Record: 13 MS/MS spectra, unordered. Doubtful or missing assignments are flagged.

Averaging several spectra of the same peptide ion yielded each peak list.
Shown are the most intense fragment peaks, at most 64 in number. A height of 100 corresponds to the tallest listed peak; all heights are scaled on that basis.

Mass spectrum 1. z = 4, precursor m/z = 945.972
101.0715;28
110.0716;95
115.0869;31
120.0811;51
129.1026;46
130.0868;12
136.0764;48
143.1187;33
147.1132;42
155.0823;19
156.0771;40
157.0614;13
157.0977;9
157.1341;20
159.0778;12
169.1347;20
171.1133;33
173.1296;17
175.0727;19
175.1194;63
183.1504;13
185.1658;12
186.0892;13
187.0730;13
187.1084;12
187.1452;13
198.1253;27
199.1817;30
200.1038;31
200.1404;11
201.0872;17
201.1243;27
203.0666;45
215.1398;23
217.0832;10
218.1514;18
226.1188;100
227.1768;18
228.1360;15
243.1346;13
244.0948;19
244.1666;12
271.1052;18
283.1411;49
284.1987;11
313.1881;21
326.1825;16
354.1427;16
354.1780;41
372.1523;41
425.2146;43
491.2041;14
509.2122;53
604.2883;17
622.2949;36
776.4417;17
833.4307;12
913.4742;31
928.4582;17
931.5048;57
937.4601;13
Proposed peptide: SDVPQGAAILGAISGAHHVHQM(ox)AEHYGVPVILHTDH (60%)
Annotated peaks: 110.0716: immonium H; 931.5048: y8; 509.2122: y4; 283.1411: int PQG; 136.0764: immonium Y; 203.0666: b2; 425.2146: int PQGAA; 354.1780: int PQGA; 372.1523: y3; 156.0771: y1; 622.2949: y5; 200.1038: int GAA; 101.0715: immonium Q; 313.1881: int GAAI; 175.0727: a2; 271.1052: y2; 604.2883: y5-H2O; 354.1427: y3-H2O; 491.2041: y4-H2O; 833.4307: b18-NH3 2+; 284.1987: int ILG

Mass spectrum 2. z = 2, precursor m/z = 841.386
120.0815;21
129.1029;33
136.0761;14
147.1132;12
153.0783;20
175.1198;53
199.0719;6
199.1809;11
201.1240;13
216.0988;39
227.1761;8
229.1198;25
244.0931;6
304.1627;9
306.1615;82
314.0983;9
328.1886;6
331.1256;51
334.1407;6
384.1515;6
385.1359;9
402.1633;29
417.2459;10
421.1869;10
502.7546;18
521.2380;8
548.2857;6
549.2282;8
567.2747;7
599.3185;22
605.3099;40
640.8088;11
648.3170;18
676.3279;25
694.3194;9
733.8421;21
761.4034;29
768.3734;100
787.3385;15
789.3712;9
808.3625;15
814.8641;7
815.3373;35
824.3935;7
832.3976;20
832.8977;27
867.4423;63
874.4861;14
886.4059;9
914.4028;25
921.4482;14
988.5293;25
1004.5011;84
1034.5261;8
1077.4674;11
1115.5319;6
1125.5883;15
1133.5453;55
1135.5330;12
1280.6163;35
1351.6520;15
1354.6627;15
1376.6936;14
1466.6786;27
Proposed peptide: SQDAFEHVYGMLER (99%)
Protein's organism: Escherichia coli
Annotated peaks: 768.3734: y6; 1004.5011: y8; 867.4423: y7; 1133.5453: y9; 175.1198: y1; 331.1256: b3; 605.3099: y5; 216.0988: b2; 815.3373: b7; 1280.6163: y10; 402.1633: b4; 1466.6786: y12; 914.4028: b8; 676.3279: y11 2+; 733.8421: y12 2+; 120.0815: immonium F; 502.7546: y8 2+; 787.3385: a7; 1351.6520: y11; 136.0761: immonium Y; 1077.4674: b9; 640.8088: y10 2+; 417.2459: y3; 385.1359: b4-NH3; 304.1627: y2; 314.0983: b3-NH3; 886.4059: a8; 521.2380: a5; 549.2282: b5; 567.2747: y9 2+; 199.0719: b2-NH3; 1115.5319: y9-H2O; 334.1407: int DAF; 244.0931: int QD; 548.2857: y4; 384.1515: b4-H2O

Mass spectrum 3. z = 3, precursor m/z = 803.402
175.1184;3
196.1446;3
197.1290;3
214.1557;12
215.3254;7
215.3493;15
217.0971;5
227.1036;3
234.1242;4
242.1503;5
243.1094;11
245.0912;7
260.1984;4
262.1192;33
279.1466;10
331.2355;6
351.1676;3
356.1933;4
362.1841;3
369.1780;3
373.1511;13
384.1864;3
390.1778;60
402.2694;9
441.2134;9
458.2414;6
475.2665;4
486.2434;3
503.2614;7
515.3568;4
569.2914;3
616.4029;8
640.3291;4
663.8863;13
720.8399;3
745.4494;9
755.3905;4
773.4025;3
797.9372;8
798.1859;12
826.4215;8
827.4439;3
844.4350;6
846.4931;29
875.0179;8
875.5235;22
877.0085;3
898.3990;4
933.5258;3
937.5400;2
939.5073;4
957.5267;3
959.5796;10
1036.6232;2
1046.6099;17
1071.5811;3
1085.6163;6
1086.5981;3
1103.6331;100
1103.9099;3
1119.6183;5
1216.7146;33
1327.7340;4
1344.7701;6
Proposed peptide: SIEQRPLIVMEN(deam)VEEGGFFGR (90%)
Protein's organism: Escherichia coli
Annotated peaks: 441.2134: b4-NH3; 458.2414: b4; 356.1933: b6 2+; 640.3291: y6; 898.3990: y8; 362.1841: y3-NH3; 175.1184: y1; 937.5400: b8; 1036.6232: b9

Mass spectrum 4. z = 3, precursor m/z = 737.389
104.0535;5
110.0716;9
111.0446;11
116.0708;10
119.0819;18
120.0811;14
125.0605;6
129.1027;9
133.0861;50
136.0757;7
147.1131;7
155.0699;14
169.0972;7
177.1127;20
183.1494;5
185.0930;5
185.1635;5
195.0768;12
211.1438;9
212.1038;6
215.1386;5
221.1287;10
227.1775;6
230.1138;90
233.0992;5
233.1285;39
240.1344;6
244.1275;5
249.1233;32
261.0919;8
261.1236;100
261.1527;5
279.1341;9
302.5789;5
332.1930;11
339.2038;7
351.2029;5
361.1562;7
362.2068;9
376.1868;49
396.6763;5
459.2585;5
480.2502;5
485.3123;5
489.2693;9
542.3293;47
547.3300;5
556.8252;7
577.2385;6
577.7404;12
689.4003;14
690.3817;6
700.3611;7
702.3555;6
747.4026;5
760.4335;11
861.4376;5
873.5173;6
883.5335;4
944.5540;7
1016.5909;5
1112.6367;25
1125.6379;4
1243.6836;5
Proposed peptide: RFDFRTQM(ox)PAALAFPLQGK (90%)
Protein's organism: Escherichia coli
Annotated peaks: 542.3293: y5; 1112.6367: y11; 689.4003: y6; 120.0811: immonium F; 760.4335: y7; 332.1930: y3; 129.1027: y1-H2O; 944.5540: y9; 147.1131: y1; 556.8252: y11 2+; 873.5173: y8; 104.0535: immonium M

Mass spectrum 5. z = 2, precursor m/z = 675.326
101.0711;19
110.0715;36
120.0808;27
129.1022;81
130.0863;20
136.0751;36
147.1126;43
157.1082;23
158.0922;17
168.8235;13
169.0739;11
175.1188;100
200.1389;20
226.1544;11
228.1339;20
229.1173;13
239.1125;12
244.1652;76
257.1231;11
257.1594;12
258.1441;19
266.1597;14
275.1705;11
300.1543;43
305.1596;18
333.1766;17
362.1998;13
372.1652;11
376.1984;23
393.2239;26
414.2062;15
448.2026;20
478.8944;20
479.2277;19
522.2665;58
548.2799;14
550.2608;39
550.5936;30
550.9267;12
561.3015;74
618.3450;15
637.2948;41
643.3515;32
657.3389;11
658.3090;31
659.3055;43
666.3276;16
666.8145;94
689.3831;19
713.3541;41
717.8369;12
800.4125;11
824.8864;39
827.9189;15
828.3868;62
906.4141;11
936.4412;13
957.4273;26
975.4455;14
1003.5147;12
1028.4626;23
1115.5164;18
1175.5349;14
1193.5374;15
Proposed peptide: RQELADDEAFR (99%)
Annotated peaks: 175.1188: y1; 666.8145: prec-NH3 2+; 828.3868: b7; 522.2665: y4; 300.1543: int LAD; 637.2948: y5; 713.3541: b6; 120.0808: immonium F; 957.4273: b8; 393.2239: y3; 376.1984: y3-NH3; 157.1082: y1-H2O; 1028.4626: b9; 101.0711: immonium Q; 305.1596: y2-NH3; 158.0922: y1-NH3; 666.3276: prec-H2O 2+; 414.2062: b3; 1193.5374: y10; 1175.5349: b10; 936.4412: y8

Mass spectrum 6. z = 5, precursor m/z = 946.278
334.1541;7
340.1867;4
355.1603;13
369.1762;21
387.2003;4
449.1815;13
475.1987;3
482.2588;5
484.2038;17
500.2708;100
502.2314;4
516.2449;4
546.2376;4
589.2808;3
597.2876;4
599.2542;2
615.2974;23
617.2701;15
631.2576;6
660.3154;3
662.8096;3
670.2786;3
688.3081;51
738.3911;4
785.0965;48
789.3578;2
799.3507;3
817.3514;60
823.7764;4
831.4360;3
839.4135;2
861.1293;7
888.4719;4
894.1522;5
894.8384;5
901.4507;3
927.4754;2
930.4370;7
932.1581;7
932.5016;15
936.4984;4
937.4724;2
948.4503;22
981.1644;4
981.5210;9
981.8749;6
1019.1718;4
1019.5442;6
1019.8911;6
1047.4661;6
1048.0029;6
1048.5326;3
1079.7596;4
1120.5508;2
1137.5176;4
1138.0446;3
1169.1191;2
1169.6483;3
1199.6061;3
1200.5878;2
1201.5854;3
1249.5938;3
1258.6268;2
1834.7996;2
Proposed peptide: SDPLEGFNRTMYNFNFNVLDPYIVRPVAVAWRDYVPQPAR (60%)
Annotated peaks: 785.0965: y20 3+; 932.5016: y16-NH3 2+; 981.5210: y17-H2O 2+; 861.1293: y22 3+; 932.1581: y24 3+; 894.1522: y23 3+; 981.1644: y25 3+; 1019.1718: y26 3+; 927.4754: y8-H2O; 599.2542: b6

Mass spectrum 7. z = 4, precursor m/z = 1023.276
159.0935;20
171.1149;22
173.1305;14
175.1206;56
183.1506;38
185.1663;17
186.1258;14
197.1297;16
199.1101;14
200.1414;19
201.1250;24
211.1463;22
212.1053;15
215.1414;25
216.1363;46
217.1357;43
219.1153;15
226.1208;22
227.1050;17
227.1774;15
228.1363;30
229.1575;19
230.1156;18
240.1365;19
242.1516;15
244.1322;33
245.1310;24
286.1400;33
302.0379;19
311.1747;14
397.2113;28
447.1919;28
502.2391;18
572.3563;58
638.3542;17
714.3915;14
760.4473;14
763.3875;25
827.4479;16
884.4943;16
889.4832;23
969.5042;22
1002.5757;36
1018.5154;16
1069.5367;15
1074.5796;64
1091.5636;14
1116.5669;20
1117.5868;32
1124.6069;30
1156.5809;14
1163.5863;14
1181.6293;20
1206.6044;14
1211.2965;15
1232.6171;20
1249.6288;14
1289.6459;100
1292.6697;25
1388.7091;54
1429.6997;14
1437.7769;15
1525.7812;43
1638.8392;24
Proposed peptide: SKPFSDMYFLAAEKLN(deam)VPIGEILHVGDDLTTDVGGAIR (90%)
Protein's organism: Escherichia coli
Annotated peaks: 1289.6459: y13; 1074.5796: y21 2+; 572.3563: y6; 175.1206: y1; 1388.7091: y14; 216.1363: b2; 217.1357: int PF-CO; 1525.7812: y15; 183.1506: int PI-CO; 1002.5757: y10; 1117.5868: y11; 397.2113: int PIGE; 447.1919: int PFSD; 763.3875: y15 2+; 215.1414: int LT; 245.1310: int PF; 1638.8392: y16; 889.4832: y9; 211.1463: int PI; 969.5042: y19 2+; 171.1149: int IG; 1232.6171: y12; 1181.6293: y23 2+; 197.1297: int VP; 242.1516: int GAI; 1437.7769: y28 2+; 227.1774: int IL; 199.1101: b2-NH3; 1206.6044: b33 3+

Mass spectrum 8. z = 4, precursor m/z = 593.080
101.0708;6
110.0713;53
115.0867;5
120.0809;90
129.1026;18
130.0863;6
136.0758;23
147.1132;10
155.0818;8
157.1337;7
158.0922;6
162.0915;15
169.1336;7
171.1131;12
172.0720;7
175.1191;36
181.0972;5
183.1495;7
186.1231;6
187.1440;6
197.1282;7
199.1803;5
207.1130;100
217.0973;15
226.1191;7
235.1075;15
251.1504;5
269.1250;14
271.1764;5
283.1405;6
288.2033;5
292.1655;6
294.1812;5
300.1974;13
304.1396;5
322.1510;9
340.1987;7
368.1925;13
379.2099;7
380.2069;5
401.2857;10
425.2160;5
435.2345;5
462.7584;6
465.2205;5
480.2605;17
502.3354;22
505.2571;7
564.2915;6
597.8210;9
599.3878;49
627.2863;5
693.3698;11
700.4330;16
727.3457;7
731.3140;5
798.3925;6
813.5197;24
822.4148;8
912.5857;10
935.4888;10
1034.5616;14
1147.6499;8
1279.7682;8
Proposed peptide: SFGNVHGVYKPGN(deam)VVLTPTILR (75%); SFGN(deam)VHGVYKPGNVVLTPTILR (25%)
Protein's organism: Escherichia coli
Annotated peaks, assuming the first: 207.1130: a2; 120.0809: immonium F; 110.0713: immonium H; 599.3878: y5; 175.1191: y1; 813.5197: y7; 136.0758: immonium Y; 502.3354: y4; 700.4330: y6; 217.0973: b2-H2O; 235.1075: b2; 300.1974: y5 2+; 912.5857: y8; 401.2857: y3; 155.0818: int PG; 172.0720: int GN; 158.0922: y1-NH3; 292.1655: int YK; 798.3925: b8; 271.1764: y2-NH3; 288.2033: y2

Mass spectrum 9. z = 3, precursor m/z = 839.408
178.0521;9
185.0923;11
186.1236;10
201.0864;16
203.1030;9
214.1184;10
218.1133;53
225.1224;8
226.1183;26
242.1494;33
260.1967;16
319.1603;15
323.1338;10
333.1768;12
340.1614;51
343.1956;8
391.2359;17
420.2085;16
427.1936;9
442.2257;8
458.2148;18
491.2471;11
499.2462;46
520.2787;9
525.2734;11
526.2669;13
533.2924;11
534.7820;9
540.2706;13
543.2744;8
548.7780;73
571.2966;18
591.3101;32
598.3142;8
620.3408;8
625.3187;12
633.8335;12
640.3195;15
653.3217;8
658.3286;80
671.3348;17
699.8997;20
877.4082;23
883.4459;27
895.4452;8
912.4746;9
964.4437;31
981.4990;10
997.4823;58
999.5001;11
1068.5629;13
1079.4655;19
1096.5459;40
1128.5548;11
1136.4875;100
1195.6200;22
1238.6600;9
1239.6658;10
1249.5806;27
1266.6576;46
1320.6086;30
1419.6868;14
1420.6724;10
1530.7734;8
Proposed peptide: RWDLSPQNVVAIGDSGN(deam)DAEMLK (99%)
Protein's organism: Escherichia coli
Annotated peaks: 658.3286: b5; 548.7780: b9 2+; 997.4823: b8; 340.1614: int PQN; 499.2462: b8 2+; 1266.6576: b11; 1096.5459: b9; 242.1494: int AIG; 591.3101: y5; 964.4437: y19-H2O 2+; 883.4459: b7; 226.1183: int PQ; 1195.6200: b10; 458.2148: b3; 571.2966: b4; 391.2359: y3; 260.1967: y2; 201.0864: int AE; 640.3195: b5-H2O; 1068.5629: a9; 540.2706: b9-NH3 2+; 633.8335: b11 2+; 625.3187: b11-NH3 2+; 185.0923: int SP; 1239.6658: a11 13C; 186.1236: int NV-CO; 1420.6724: y14; 214.1184: int NV; 1238.6600: a11; 520.2787: y4; 427.1936: int SPQN; 598.3142: b10 2+; 442.2257: b7 2+

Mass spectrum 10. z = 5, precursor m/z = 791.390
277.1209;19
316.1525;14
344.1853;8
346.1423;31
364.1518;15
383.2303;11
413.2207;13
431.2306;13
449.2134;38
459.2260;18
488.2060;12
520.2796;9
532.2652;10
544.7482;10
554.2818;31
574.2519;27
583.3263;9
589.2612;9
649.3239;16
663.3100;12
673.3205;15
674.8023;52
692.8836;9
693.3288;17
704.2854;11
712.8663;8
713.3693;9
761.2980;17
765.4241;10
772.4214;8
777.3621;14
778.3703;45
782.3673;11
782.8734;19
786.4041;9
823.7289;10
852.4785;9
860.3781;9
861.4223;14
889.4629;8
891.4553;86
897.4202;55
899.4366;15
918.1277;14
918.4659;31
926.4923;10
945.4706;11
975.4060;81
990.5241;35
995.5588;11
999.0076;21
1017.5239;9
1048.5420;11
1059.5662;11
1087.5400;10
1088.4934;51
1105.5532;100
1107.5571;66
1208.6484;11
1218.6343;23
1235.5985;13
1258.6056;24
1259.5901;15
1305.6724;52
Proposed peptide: RSEESN(deam)GVDLLGIIEEDVPKMTDFGLPLPHMGWNR (99%)
Annotated peaks: 975.4060: b9; 1107.5571: y9; 897.4202: y7; 1088.4934: b10; 449.2134: y7 2+; 554.2818: y9 2+; 346.1423: int TDF-H2O; 918.4659: y24 3+ 13C; 1258.6056: b12; 999.0076: y17 2+; 364.1518: int TDF; 1259.5901: b12 13C; 861.4223: y22 3+; 918.1277: y24 3+; 488.2060: b9 2+; 663.3100: y5; 704.2854: b6; 1048.5420: y18 2+; 532.2652: y4; 544.7482: b10 2+; 823.7289: y21 3+; 589.2612: b5; 713.3693: y12 2+ 13C; 860.3781: b8; 712.8663: y12 2+

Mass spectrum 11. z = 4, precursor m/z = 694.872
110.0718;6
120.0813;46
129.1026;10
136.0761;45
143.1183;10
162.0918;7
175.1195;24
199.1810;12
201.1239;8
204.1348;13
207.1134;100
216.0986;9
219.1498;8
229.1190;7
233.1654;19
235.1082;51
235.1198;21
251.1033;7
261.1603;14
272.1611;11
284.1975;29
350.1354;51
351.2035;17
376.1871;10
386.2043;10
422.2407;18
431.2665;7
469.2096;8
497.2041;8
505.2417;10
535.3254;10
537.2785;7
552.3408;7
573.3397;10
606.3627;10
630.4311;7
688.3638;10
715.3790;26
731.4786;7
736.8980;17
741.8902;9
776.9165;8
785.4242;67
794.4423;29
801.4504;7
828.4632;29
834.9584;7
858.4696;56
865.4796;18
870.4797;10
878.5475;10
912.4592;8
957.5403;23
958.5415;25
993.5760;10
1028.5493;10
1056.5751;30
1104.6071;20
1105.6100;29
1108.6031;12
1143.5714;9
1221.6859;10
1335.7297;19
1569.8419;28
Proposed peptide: SFDFILNTVAVPHNLDDFTTLLKR (99%)
Annotated peaks: 207.1134: a2; 785.4242: y13 2+; 350.1354: b3; 235.1082: b2; 120.0813: immonium F; 1569.8419: y13; 175.1195: y1; 235.1198: int PH; 233.1654: int FI-CO; 1335.7297: y11; 736.8980: y12 2+; 261.1603: int FI; 272.1611: int TVA; 376.1871: int DFI; 878.5475: y7; 386.2043: int NTVA; 1221.6859: y10; 993.5760: y8; 870.4797: y15 2+; 216.0986: int NT; 469.2096: a4; 776.9165: y13-NH3 2+; 497.2041: b4; 201.1239: int TV; 229.1190: int LD; 431.2665: y7-NH3 2+; 630.4311: y5; 731.4786: y6; 110.0718: immonium H

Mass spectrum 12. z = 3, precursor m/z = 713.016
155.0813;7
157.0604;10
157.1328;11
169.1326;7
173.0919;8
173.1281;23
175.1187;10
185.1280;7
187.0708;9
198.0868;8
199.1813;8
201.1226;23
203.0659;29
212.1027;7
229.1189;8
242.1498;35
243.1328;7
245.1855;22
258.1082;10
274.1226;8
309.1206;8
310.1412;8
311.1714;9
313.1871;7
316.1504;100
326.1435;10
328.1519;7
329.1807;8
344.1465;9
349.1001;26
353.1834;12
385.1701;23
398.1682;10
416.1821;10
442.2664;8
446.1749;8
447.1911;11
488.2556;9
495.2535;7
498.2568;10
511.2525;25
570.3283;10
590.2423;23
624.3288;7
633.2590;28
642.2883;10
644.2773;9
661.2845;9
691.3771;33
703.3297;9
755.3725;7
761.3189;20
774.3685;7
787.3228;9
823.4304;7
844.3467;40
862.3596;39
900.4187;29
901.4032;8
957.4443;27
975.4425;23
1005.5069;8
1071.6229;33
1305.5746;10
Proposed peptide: SDLMGEQTILC(cam)GMLQAGSLL (90%)
Protein's organism: Escherichia coli
Annotated peaks: 316.1504: b3; 844.3467: b8-H2O; 862.3596: b8; 203.0659: b2; 633.2590: b6; 957.4443: b9-H2O; 349.1001: int C(cam)GM; 975.4425: b9; 245.1855: y2; 761.3189: b7; 447.1911: b4; 1305.5746: b12; 416.1821: int GEQT; 570.3283: y6-H2O; 488.2556: int TILC(cam); 329.1807: int AGSL; 446.1749: int MGEQ; 442.2664: y5-H2O; 313.1871: int LQA

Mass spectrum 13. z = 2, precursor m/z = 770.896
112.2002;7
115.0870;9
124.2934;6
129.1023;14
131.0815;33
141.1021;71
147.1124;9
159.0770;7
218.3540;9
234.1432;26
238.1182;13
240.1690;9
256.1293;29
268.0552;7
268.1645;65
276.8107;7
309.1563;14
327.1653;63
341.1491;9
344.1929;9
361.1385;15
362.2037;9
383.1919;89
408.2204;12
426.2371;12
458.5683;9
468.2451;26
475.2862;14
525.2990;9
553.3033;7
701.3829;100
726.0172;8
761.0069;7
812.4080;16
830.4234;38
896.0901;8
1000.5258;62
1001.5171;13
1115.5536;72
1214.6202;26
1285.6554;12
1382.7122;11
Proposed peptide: SAPAVDGIEPELQSK (99%)
Protein's organism: Escherichia coli
Annotated peaks: 701.3829: y6; 383.1919: int PAVD; 1115.5536: y10; 268.1645: int PAV; 327.1653: b4; 1000.5258: y9; 830.4234: y7; 131.0815: a2; 256.1293: b3; 1214.6202: y11; 468.2451: int PELQ; 234.1432: y2; 812.4080: y7-H2O; 309.1563: b4-H2O; 129.1023: y1-H2O; 475.2862: y4; 238.1182: b3-H2O; 1001.5171: y9 13C; 426.2371: b5; 408.2204: b5-H2O; 1285.6554: y12; 1382.7122: y13; 344.1929: y3-H2O; 147.1124: y1; 362.2037: y3; 553.3033: int PAVDGI; 159.0770: b2

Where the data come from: This sample is of Escherichia coli origin. Fragmentation type: HCD.